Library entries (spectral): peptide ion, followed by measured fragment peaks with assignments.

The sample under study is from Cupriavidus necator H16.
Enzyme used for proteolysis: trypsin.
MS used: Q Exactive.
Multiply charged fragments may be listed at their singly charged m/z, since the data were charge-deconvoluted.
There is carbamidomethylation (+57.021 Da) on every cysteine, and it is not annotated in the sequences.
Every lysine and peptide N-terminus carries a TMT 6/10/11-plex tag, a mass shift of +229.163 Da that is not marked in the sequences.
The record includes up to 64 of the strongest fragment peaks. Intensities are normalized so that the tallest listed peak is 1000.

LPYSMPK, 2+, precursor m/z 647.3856
-----
101.072 / 27;
102.056 / 18;
104.054 / 19 immonium M;
110.072 / 18;
120.081 / 42;
132.102 / 17;
136.076 / 45 immonium Y;
143.118 / 20;
155.126 / 14;
158.093 / 16;
159.092 / 16;
167.093 / 15;
173.150 / 114;
175.120 / 47;
176.160 / 19;
186.154 / 61;
188.160 / 14;
200.140 / 38;
228.135 / 32;
229.167 / 25;
229.186 / 19;
230.171 / 1000 whole tag;
233.129 / 62 PY-CO internal;
244.094 / 15;
259.086 / 13;
261.124 / 45 PY internal;
313.248 / 18;
315.201 / 13;
315.261 / 420 a1;
318.214 / 34;
319.211 / 45;
327.203 / 14;
330.146 / 29 PYS-H2O internal;
343.256 / 465 b1;
348.156 / 92 PYS internal;
376.277 / 139 y1;
386.262 / 15;
440.308 / 18 b2;
445.202 / 13;
447.314 / 49;
472.326 / 15;
473.330 / 586 y2;
503.267 / 16;
507.319 / 20;
560.398 / 15;
575.377 / 14 a3;
603.371 / 28 b3;
604.371 / 71 y3;
677.424 / 16;
690.404 / 56 b4;
691.402 / 128 y4;
793.449 / 22 a5;
796.402 / 13;
797.400 / 28;
803.432 / 17 b5-H2O;
821.443 / 56 b5;
854.465 / 59 y5;
933.504 / 19 y6-H2O;
951.518 / 408 y6;
1064.603 / 27;
1135.631 / 13;
1138.647 / 154;
1229.656 / 25;
1293.768 / 410 prec
-----
Probability: 99%

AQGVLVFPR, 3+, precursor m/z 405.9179
-----
110.072 / 27;
112.088 / 54 immonium R-NH3;
115.088 / 57;
116.072 / 40;
120.082 / 331 immonium F;
136.077 / 40;
140.083 / 75;
157.127 / 36;
158.093 / 84 y1-NH3;
165.078 / 27;
173.151 / 52;
175.120 / 346 y1;
185.166 / 140 VL-CO internal;
186.154 / 32;
201.140 / 87;
212.141 / 46;
213.161 / 74 VL internal;
215.138 / 45;
219.151 / 39;
223.065 / 29;
230.152 / 28;
230.172 / 548 whole tag;
247.199 / 29;
255.147 / 391 y2-NH3;
272.173 / 259 y2;
273.214 / 104 a1;
301.210 / 245 b1;
315.262 / 36;
318.236 / 92;
343.256 / 64;
376.278 / 306;
386.261 / 37;
387.319 / 26;
401.273 / 47 a2;
402.216 / 91 y3-NH3;
419.242 / 348 y3;
429.268 / 336 b2;
433.300 / 30;
458.295 / 121 a3;
469.263 / 61 b3-NH3;
486.290 / 1000 b3;
489.363 / 46;
518.311 / 441 y4;
540.338 / 70;
557.363 / 309 a4;
568.354 / 37;
569.262 / 28;
585.358 / 385 b4;
631.395 / 401 y5;
682.330 / 52;
698.443 / 114 b5;
813.428 / 39;
841.501 / 44;
845.369 / 34;
1001.606 / 31;
1067.564 / 85;
1072.601 / 37;
1110.584 / 63;
1126.596 / 33;
1152.678 / 36;
1171.691 / 101;
1192.742 / 131;
1213.614 / 36;
1214.726 / 45
-----
Probability: 99%